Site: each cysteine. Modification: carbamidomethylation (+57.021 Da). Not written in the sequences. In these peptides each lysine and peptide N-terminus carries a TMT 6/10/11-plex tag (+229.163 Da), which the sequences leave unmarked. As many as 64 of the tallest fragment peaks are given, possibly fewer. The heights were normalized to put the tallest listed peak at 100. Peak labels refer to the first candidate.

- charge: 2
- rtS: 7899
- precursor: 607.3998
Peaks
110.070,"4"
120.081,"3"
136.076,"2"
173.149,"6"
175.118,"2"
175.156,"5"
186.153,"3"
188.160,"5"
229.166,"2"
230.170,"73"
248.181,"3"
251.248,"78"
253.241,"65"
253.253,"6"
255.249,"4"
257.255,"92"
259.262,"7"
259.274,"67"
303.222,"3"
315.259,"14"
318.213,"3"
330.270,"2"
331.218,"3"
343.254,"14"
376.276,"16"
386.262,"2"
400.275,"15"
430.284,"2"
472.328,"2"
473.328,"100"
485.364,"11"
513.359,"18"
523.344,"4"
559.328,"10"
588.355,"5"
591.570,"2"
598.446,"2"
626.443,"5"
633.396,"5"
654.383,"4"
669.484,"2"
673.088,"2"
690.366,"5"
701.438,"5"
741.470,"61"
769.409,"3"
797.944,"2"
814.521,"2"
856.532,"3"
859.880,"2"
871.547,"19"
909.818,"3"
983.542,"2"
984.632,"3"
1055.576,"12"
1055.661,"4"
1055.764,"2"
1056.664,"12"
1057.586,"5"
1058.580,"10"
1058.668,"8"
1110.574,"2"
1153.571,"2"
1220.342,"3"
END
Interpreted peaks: 376.276 is y1 +K, 473.328 is y2 +P, 588.355 is y3 +D, 701.438 is y4 +L, 814.521 is y5 +L, 871.547 is y6 +G, 343.254 is b1 +I, 400.275 is b2 +G, 513.359 is b3 +L, 626.443 is b4 +L, 741.470 is b5 +D, 315.259 is a1, 485.364 is a3, 598.446 is a4, 230.170 is whole tag
Peptide: IGLLDPK (0.99)
Precursor error: +0.2 ppm; Cleavages seen: 6 of 6; Measured neutral mass: 1212.785 Da

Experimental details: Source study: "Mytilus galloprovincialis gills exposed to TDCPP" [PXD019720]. The sample was prepared from Mytilus galloprovincialis. Recorded for this sample: run type: fraction series; material: gills; mixed conditions: control, solvent control (acetone) and TDCPP 10 µg/L at 7 and 28 days; extract: high pH reversed-phase peptide fraction; fraction: fraction 6. The digestion used trypsin. Recorded on LTQ Orbitrap Elite.